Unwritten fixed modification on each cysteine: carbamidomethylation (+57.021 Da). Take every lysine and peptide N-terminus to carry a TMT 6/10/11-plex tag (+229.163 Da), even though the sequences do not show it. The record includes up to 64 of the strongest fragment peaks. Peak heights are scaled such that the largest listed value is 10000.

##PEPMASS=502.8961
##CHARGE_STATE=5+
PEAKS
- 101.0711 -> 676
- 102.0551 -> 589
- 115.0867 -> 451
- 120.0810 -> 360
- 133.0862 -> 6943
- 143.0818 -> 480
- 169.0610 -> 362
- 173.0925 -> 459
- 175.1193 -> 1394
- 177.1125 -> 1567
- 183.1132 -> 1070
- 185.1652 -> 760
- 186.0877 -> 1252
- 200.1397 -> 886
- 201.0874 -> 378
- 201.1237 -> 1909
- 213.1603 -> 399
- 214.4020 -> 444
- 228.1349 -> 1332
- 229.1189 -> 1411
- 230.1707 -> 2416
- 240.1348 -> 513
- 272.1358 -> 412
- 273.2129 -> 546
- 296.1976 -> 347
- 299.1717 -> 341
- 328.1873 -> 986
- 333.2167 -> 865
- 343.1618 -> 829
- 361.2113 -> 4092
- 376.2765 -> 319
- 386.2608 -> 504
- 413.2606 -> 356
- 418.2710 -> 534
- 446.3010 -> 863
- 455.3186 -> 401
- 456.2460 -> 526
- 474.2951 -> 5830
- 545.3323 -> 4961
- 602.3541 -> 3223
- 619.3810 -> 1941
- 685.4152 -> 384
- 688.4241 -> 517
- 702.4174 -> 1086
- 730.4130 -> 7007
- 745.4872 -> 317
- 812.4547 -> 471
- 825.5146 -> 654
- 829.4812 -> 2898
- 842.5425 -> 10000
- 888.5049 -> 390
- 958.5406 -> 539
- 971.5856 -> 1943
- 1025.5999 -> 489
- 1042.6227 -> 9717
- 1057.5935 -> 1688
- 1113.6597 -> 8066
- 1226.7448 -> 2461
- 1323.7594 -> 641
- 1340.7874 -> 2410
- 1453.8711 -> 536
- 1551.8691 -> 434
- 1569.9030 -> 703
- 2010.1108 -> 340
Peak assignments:
* 175.1193 = y1
* 745.4872 = y4
* 842.5425 = y5
* 971.5856 = y6
* 1042.6227 = y7
* 1113.6597 = y8
* 1226.7448 = y9
* 1340.7874 = y10
* 1453.8711 = y11
* 361.2113 = b1
* 474.2951 = b2
* 545.3323 = b3
* 602.3541 = b4
* 730.4130 = b5
* 829.4812 = b6
* 1057.5935 = b8
* 272.1358 = y2-NH3
* 825.5146 = y5-NH3
* 413.2606 = y5-NH3(2+)
* 1025.5999 = y7-NH3
* 1323.7594 = y10-NH3
* 1551.8691 = y12-NH3
* 812.4547 = b6-NH3
* 333.2167 = a1
* 446.3010 = a2
* 702.4174 = a5
* 115.0867 = AA-CO internal
* 143.0818 = AA internal
* 173.0925 = AE-CO internal
* 185.1652 = VL-CO internal
* 186.0877 = GQ internal
* 200.1397 = QV-CO internal
* 201.0874 = AE internal
* 201.1237 = LD-CO internal
* 213.1603 = VL internal
* 228.1349 = QV internal
* 229.1189 = LD internal
* 299.1717 = NLA internal
* 328.1873 = VLD internal
* 343.1618 = DIN internal
* 455.3186 = PK internal
* 456.2460 = QVLD internal
* 101.0711 = Imm-Q
* 102.0551 = Imm-E
* 230.1707 = whole tag
First choice: MIAGQVLDINLAAEPKVNR
Reliability: 99%
Runners-up: none in contention
Chemical formula: C105[13C]8H194N28[15N]2O31S | Precursor error: -0.6 ppm | Explained intensity: 83% | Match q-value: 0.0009 | Precursor neutral mass: 2509.444 Da | Order not fixed by the main ion series: L7-D8, K16-N18

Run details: Sample origin: Homo sapiens. Digestion was done with trypsin. Mass spectrometer: Q Exactive HF-X. Peaks come from MaxQuant's processed lists, in which most multiply charged fragments are given as 1+.